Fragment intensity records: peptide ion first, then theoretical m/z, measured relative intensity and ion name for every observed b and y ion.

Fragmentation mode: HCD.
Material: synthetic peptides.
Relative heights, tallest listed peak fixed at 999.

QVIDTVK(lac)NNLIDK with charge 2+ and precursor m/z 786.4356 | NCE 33
1. peak 147.113 / 999 (y1)
2. peak 228.134 / 380 (b2)
3. peak 262.140 / 74 (y2)
4. peak 341.218 / 185 (b3)
5. peak 375.224 / 495 (y3)
6. peak 456.245 / 497 (b4)
7. peak 557.293 / 430 (b5)
8. peak 602.351 / 96 (y5)
9. peak 656.361 / 417 (b6)

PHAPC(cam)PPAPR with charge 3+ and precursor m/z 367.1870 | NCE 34
1. peak 153.582 / 11 (b3++)
2. peak 175.119 / 146 (y1)
3. peak 202.108 / 14 (b4++)
4. peak 220.634 / 63 (y4++)
5. peak 235.119 / 999 (b2)
6. peak 269.161 / 58 (y5++)
7. peak 272.172 / 146 (y2)
8. peak 306.156 / 321 (b3)
9. peak 343.209 / 83 (y3)
10. peak 403.209 / 23 (b4)
11. peak 440.262 / 766 (y4)
12. peak 537.314 / 295 (y5)
13. peak 563.240 / 86 (b5)

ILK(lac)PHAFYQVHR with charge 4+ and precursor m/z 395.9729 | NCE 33
1. peak 156.593 / 85 (y2++)
2. peak 175.119 / 753 (y1)
3. peak 206.127 / 51 (y3++)
4. peak 227.175 / 46 (b2)
5. peak 312.178 / 543 (y2)
6. peak 353.182 / 37 (y8+++)
7. peak 411.246 / 519 (y3)
8. peak 425.222 / 103 (y6++)
9. peak 460.741 / 33 (y7++)
10. peak 529.270 / 486 (y8++)
11. peak 539.305 / 411 (y4)
12. peak 577.796 / 77 (y9++)
13. peak 702.368 / 539 (y5)
14. peak 849.437 / 647 (y6)
15. peak 920.474 / 999 (y7)
16. peak 1057.533 / 137 (y8)

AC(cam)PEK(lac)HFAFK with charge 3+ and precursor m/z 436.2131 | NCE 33
1. peak 147.113 / 999 (y1)
2. peak 183.113 / 125 (y3++)
3. peak 294.181 / 510 (y2)
4. peak 365.218 / 313 (y3)
5. peak 425.235 / 116 (y6++)
6. peak 458.170 / 44 (b4)
7. peak 489.756 / 51 (y7++)
8. peak 512.287 / 379 (y4)
9. peak 538.282 / 589 (y8++)
10. peak 649.346 / 323 (y5)
11. peak 849.462 / 289 (y6)
12. peak 978.504 / 395 (y7)

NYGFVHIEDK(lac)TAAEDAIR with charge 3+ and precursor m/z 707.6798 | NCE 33
1. peak 175.119 / 256 (y1)
2. peak 278.114 / 228 (b2)
3. peak 288.203 / 50 (y2)
4. peak 335.135 / 111 (b3)
5. peak 359.240 / 371 (y3)
6. peak 474.267 / 298 (y4)
7. peak 603.310 / 440 (y5)
8. peak 638.304 / 33 (b10++)
9. peak 674.347 / 999 (y6)
10. peak 688.828 / 23 (b11++)
11. peak 718.331 / 74 (b6)
12. peak 745.384 / 843 (y7)
13. peak 770.884 / 285 (y13++)
14. peak 820.418 / 24 (y14++)
15. peak 831.415 / 47 (b7)
16. peak 846.432 / 592 (y8)
17. peak 922.463 / 302 (y16++)
18. peak 960.457 / 71 (b8)
19. peak 1003.995 / 38 (y17++)
20. peak 1046.548 / 159 (y9)
21. peak 1075.484 / 151 (b9)
22. peak 1161.575 / 167 (y10)
23. peak 1275.600 / 53 (b10)
24. peak 1290.617 / 456 (y11)
25. peak 1403.701 / 307 (y12)
26. peak 1540.760 / 74 (y13)

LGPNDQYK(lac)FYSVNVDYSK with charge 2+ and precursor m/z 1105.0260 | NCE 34
1. peak 147.113 / 524 (y1)
2. peak 234.145 / 815 (y2)
3. peak 397.208 / 801 (y3)
4. peak 611.293 / 643 (y10++)
5. peak 611.304 / 643 (y5)
6. peak 725.346 / 999 (y6)
7. peak 824.415 / 433 (y7)
8. peak 911.447 / 872 (y8)
9. peak 1074.510 / 866 (y9)
10. peak 1135.542 / 314 (b9)
11. peak 1221.579 / 727 (y10)
12. peak 1421.695 / 854 (y11)

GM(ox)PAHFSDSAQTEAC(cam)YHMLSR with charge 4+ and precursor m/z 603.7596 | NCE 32
1. peak 175.119 / 432 (y1)
2. peak 205.064 / 999 (b2)
3. peak 253.641 / 6 (y4++)
4. peak 262.151 / 445 (y2)
5. peak 322.171 / 236 (y5++)
6. peak 329.144 / 38 (b6++)
7. peak 372.660 / 5 (b7++)
8. peak 375.235 / 459 (y3)
9. peak 403.703 / 142 (y6++)
10. peak 473.690 / 63 (b9++)
11. peak 483.718 / 19 (y7++)
12. peak 506.276 / 712 (y4)
13. peak 509.208 / 77 (b10++)
14. peak 510.213 / 87 (b5)
15. peak 519.236 / 26 (y8++)
16. peak 643.334 / 835 (y5)
17. peak 657.281 / 57 (b6)
18. peak 688.283 / 15 (b13++)
19. peak 717.629 / 13 (b19+++)
20. peak 733.829 / 48 (y12++)
21. peak 744.313 / 46 (b7)
22. peak 803.817 / 4 (b15++)
23. peak 806.398 / 494 (y6)
24. peak 859.340 / 114 (b8)
25. peak 946.372 / 127 (b9)
26. peak 951.909 / 19 (y16++)
27. peak 1017.409 / 94 (b10)
28. peak 1037.466 / 2 (y8)
29. peak 1145.468 / 14 (b11)
30. peak 1178.001 / 14 (y20++)

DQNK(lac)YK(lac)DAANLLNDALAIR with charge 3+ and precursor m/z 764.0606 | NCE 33
1. peak 175.119 / 243 (y1)
2. peak 244.093 / 179 (b2)
3. peak 288.203 / 104 (y2)
4. peak 358.136 / 77 (b3)
5. peak 359.240 / 137 (y3)
6. peak 461.219 / 60 (b6++)
7. peak 472.324 / 91 (y4)
8. peak 518.733 / 152 (b7++)
9. peak 543.361 / 364 (y5)
10. peak 554.251 / 68 (b8++)
11. peak 558.252 / 324 (b4)
12. peak 589.770 / 27 (b9++)
13. peak 658.388 / 194 (y6)
14. peak 703.333 / 29 (b11++)
15. peak 721.315 / 306 (b5)
16. peak 772.431 / 999 (y7)
17. peak 885.515 / 713 (y8)
18. peak 921.431 / 81 (b6)
19. peak 998.599 / 159 (y9)
20. peak 1036.458 / 68 (b7)
21. peak 1107.495 / 55 (b8)
22. peak 1112.642 / 207 (y10)
23. peak 1178.532 / 58 (b9)
24. peak 1183.679 / 76 (y11)
25. peak 1292.575 / 45 (b10)
26. peak 1369.743 / 33 (y13)
27. peak 1405.659 / 28 (b11)

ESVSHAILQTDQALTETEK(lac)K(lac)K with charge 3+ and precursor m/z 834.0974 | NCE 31
1. peak 147.113 / 382 (y1)
2. peak 217.082 / 206 (b2)
3. peak 274.176 / 17 (y3++)
4. peak 316.150 / 11 (b3)
5. peak 347.229 / 316 (y2)
6. peak 483.256 / 62 (b9++)
7. peak 504.266 / 90 (y7++)
8. peak 533.780 / 153 (b10++)
9. peak 540.241 / 46 (b5)
10. peak 547.345 / 252 (y3)
11. peak 560.808 / 46 (y8++)
12. peak 591.293 / 197 (b11++)
13. peak 596.327 / 47 (y9++)
14. peak 611.278 / 269 (b6)
15. peak 655.323 / 123 (b12++)
16. peak 660.356 / 6 (y10++)
17. peak 676.388 / 312 (y4)
18. peak 690.841 / 299 (b13++)
19. peak 724.362 / 474 (b7)
20. peak 777.435 / 435 (y5)
21. peak 837.446 / 400 (b8)
22. peak 862.429 / 8 (b16++)
23. peak 906.478 / 592 (y6)
24. peak 945.507 / 39 (y15++)
25. peak 965.505 / 355 (b9)
26. peak 1007.526 / 999 (y7)
27. peak 1049.555 / 34 (y17++)
28. peak 1066.553 / 42 (b10)
29. peak 1077.532 / 8 (b19++)
30. peak 1120.610 / 581 (y8)
31. peak 1181.580 / 119 (b11)
32. peak 1191.647 / 191 (y9)
33. peak 1309.638 / 40 (b12)
34. peak 1319.705 / 63 (y10)
35. peak 1380.675 / 70 (b13)
36. peak 1434.732 / 23 (y11)
37. peak 1493.759 / 24 (b14)
38. peak 1824.897 / 3 (b17)

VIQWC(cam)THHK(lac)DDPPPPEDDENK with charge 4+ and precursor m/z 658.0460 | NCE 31
1. peak 131.081 / 20 (y2++)
2. peak 147.113 / 85 (y1)
3. peak 213.160 / 164 (b2)
4. peak 261.156 / 71 (y2)
5. peak 341.218 / 116 (b3)
6. peak 390.198 / 56 (y3)
7. peak 423.677 / 26 (y7++)
8. peak 472.204 / 184 (y8++)
9. peak 498.226 / 10 (b11+++)
10. peak 505.225 / 48 (y4)
11. peak 520.730 / 31 (y9++)
12. peak 527.298 / 7 (b4)
13. peak 595.279 / 4 (b14+++)
14. peak 620.252 / 131 (y5)
15. peak 626.770 / 2 (y11++)
16. peak 631.809 / 3 (b9++)
17. peak 684.284 / 13 (y12++)
18. peak 746.836 / 31 (b11++)
19. peak 749.295 / 123 (y6)
20. peak 788.376 / 2 (b6)
21. peak 846.348 / 999 (y7)
22. peak 852.871 / 3 (y14++)
23. peak 925.435 / 4 (b7)
24. peak 943.400 / 409 (y8)
25. peak 1040.453 / 9 (y9)
26. peak 1051.940 / 8 (y17++)
27. peak 1137.506 / 24 (y10)
28. peak 1144.979 / 14 (y18++)

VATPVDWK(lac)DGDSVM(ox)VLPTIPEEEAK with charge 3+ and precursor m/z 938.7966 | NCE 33
1. peak 147.113 / 33 (y1)
2. peak 171.113 / 154 (b2)
3. peak 218.150 / 44 (y2)
4. peak 272.160 / 97 (b3)
5. peak 347.193 / 36 (y3)
6. peak 351.669 / 11 (y6++)
7. peak 369.213 / 15 (b4)
8. peak 468.282 / 54 (b5)
9. peak 476.235 / 101 (y4)
10. peak 507.261 / 61 (y9++)
11. peak 583.309 / 38 (b6)
12. peak 605.278 / 25 (y5)
13. peak 672.309 / 28 (b12++)
14. peak 702.330 / 999 (y6)
15. peak 769.388 / 83 (b7)
16. peak 795.361 / 9 (b14++)
17. peak 815.415 / 114 (y7)
18. peak 916.462 / 76 (y8)
19. peak 969.504 / 77 (b8)
20. peak 1013.515 / 999 (y9)
21. peak 1084.531 / 24 (b9)
22. peak 1126.599 / 118 (y10)
23. peak 1141.552 / 12 (b10)
24. peak 1225.667 / 41 (y11)
25. peak 1256.579 / 38 (b11)
26. peak 1343.611 / 55 (b12)
27. peak 1372.703 / 33 (y12)
28. peak 1442.680 / 24 (b13)
29. peak 1589.715 / 14 (b14)